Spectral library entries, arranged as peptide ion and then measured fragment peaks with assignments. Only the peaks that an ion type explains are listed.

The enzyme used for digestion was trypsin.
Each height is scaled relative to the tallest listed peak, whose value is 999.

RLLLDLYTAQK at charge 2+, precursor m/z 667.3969
101.0708	471	imm(Q)
112.0870	99	imm(R-NH3)
129.1021	999	y1-H2O
130.0861	334	y1-NH3
136.0757	957	imm(Y)
147.1127	542	y1
253.1665	293	b2-NH3
257.1604	145	y2-H2O
258.1445	354	y2-NH3
270.1928	89	b2
275.1715	128	y2
346.2088	108	y3
611.3867	380	b5
724.4710	347	b6
887.5322	116	b7
970.5628	97	b8-H2O
988.5936	107	b8
1059.6096	116	b9
Confidence: 99%

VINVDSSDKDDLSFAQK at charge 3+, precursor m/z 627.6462
130.0862	70	y1-NH3
147.1128	108	y1
185.1648	999	a2
186.1236	378	int. NV-CO
200.1029	26	int. AQ
200.1385	12	int. IN-CO
203.0664	27	int. DS
207.1128	17	int. SF-CO
213.1595	286	b2
214.1189	145	int. NV
228.1347	108	int. IN
235.1080	15	int. SF
244.1294	21	int. DK
257.1608	66	y2-H2O
258.1445	118	y2-NH3
275.1712	117	y2
327.2027	121	b3
329.1446	62	int. NVD
329.1785	11	y3-NH3
346.2091	109	y3
493.2805	82	y4
580.3129	118	y5
693.3965	102	y6
808.4200	72	y7
905.4473	36	y8-H2O
923.4423	108	y8
1051.5436	49	y9
1166.5703	22	y10
1253.6002	73	y11
1340.6418	43	y12
1455.6617	90	y13
Confidence: 99%

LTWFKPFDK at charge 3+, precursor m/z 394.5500
84.0807	257	imm(K-NH3)
86.0964	999	imm(L/I)
120.0807	185	imm(F)
129.1021	337	y1-H2O
130.0861	89	y1-NH3
147.1127	105	y1
159.0915	265	imm(W)
187.1440	139	a2
215.1389	26	b2
217.1332	38	int. PF-CO
244.1311	11	y2-H2O
245.1285	20	int. PF
260.1390	195	int. TW-CO
262.1384	138	y2
270.1230	18	int. TW-H2O
276.1691	41	int. FK
288.1337	111	int. TW
360.1546	93	int. PFD
409.2072	61	y3
488.2497	19	y4-H2O
506.2601	369	y4
634.3539	66	y5
781.4185	146	y6
Confidence: 99%